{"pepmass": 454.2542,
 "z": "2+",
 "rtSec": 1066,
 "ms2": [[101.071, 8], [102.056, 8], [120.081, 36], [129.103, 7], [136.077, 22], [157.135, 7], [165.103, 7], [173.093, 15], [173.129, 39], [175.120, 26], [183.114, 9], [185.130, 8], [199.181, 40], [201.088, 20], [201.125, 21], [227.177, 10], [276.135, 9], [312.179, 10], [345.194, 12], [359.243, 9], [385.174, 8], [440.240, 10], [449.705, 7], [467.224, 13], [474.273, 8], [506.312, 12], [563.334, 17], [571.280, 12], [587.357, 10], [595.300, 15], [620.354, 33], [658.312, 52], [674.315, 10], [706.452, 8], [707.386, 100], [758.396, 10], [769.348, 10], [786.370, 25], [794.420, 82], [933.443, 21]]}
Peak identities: y7 (707.39) | y8 (794.42) | a2 (173.13) | imm(F) (120.08) | y6 (620.35) | y1 (175.12) | b2 (201.13) | y5 (563.33) | y7-H2O^2 (345.19) | y4 (506.31) | y3 (359.24) | b2-H2O (183.11) | internal-LA (185.13) | internal-LA-CO (157.14)
Top hit: LSSGGFLAR [near certain, 99%]
Elemental formula: C40H66N12O12
Theoretical neutral mass: 906.4923 Da
Precursor error: +1.7 ppm
Cleavages seen: 7 of 8
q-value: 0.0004
Protein match: Zinc- or iron-chelating domain containing protein (DEACI_0274, A0A8S0W1P0)
Protein positions: 50-58
Protein's organism: Acididesulfobacillus acetoxydans
Precursor neutral mass: 906.494 Da
Order not fixed by the main ion series: L7-A8
Likely interfering peptide: IIAEFQSMQHR/3 at m/z 453.90, with b2 (227.18) | y2 (312.18) | y3 (440.24) | y4 (571.28) | y5 (658.31) | y6 (786.37) | y7 (933.44)

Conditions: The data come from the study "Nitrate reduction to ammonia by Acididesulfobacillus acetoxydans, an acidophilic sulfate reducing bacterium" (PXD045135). The origin of the sample is Acididesulfobacillus acetoxydans. The digestion used trypsin. Acquired on Orbitrap Exploris 480 with HCD.